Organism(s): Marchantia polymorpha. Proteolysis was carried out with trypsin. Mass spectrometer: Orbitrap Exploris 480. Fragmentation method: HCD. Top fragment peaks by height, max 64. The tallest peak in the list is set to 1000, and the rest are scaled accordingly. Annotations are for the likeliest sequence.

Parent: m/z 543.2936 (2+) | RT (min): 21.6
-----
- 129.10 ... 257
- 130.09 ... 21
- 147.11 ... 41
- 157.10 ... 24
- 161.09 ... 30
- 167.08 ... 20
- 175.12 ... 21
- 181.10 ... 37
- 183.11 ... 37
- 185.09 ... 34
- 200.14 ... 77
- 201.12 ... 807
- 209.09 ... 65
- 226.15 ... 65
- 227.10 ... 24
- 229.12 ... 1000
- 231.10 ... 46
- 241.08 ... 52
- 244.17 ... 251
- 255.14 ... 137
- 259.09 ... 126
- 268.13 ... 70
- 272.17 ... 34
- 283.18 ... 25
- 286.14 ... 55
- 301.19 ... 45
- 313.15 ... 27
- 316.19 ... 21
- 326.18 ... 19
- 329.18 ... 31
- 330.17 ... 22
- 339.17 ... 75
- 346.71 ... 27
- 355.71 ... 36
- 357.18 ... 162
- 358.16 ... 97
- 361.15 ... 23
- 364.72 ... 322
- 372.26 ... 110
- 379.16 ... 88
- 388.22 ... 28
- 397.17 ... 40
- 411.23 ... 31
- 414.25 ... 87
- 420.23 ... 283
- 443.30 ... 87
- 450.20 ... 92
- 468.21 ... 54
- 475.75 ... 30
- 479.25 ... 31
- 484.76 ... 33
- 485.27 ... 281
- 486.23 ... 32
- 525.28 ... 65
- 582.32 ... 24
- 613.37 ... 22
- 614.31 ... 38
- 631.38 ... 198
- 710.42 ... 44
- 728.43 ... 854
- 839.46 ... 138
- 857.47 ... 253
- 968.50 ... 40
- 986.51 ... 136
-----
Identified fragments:
147.11	y1
244.17	y2
372.26	y3
443.30	y4
631.38	y6
316.19	y6++
728.43	y7
364.72	y7++
857.47	y8
986.51	y9
229.12	b2
358.16	b3
129.10	y1-H2O
130.09	y1-NH3
226.15	y2-H2O
613.37	y6-H2O
710.42	y7-H2O
355.71	y7-H2O++
839.46	y8-H2O
420.23	y8-H2O++
968.50	y9-H2O
484.76	y9-H2O++
201.12	a2
330.17	a3
157.10	internal-PS-CO
167.08	internal-PS-H2O
185.09	internal-PS
200.14	internal-AK
209.09	internal-EP-H2O
227.10	internal-EP
231.10	internal-EE-CO
241.08	internal-EE-H2O
259.09	internal-EE
268.13	internal-PST-H2O
283.18	internal-TAK-H2O
286.14	internal-PST
301.19	internal-TAK
357.18	internal-PSTA
388.22	internal-STAK
485.27	internal-PSTAK
582.32	internal-PSTAKP
Call: VEEPSTAKPK
Confidence: confident, 99%
Modifications: none | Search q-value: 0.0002 | Peptide ends: one end was not made by the enzyme | Order not shown by the fragments: S5-T6